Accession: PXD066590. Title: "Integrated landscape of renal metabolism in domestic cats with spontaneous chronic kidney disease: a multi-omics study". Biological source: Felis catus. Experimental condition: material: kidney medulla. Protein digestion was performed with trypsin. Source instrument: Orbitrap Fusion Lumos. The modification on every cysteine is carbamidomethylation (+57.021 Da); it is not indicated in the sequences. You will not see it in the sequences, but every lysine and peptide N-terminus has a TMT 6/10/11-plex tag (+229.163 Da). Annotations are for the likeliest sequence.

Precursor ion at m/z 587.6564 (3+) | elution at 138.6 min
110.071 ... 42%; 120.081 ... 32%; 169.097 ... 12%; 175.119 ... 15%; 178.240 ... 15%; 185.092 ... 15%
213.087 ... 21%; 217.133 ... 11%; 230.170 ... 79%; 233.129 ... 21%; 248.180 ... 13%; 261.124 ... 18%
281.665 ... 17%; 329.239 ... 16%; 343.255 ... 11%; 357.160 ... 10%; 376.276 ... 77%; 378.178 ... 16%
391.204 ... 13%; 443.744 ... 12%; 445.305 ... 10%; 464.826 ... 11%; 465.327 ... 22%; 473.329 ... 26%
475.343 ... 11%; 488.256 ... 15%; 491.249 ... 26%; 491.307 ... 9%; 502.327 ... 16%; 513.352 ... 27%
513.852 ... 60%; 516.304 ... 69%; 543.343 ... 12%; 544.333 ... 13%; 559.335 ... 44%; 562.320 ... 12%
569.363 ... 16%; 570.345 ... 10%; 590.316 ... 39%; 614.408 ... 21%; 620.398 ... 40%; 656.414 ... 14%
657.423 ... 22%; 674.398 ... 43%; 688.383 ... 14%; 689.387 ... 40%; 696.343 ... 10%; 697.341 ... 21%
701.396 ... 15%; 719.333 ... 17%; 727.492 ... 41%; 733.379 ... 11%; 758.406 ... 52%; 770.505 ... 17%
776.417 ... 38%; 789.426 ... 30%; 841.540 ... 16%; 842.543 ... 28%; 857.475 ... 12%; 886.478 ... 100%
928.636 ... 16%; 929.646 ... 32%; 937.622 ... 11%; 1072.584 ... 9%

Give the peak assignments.
y1 +R: 175.119
y5: 674.398
y6 +D: 789.426
y7 +P: 886.478
y7 2+: 443.744
y9 +SV: 1072.584
b2 +CT: 491.249
b3 +V: 590.316
b4 +V: 689.387
b5 +S: 776.417
y4-NH3: 570.345
b5-H2O: 758.406
b6-H2O: 857.475
a3: 562.320
cleaved tag: 230.170

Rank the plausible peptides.
1. CTVVSVPDSLLWR: almost certain

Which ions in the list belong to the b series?
b2, b3, b4 and b5.

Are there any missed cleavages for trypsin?
No site was missed.

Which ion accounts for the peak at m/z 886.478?
mz=886.478; ion=y7; description=the last 7 residues (PDSLLWR), charge 1+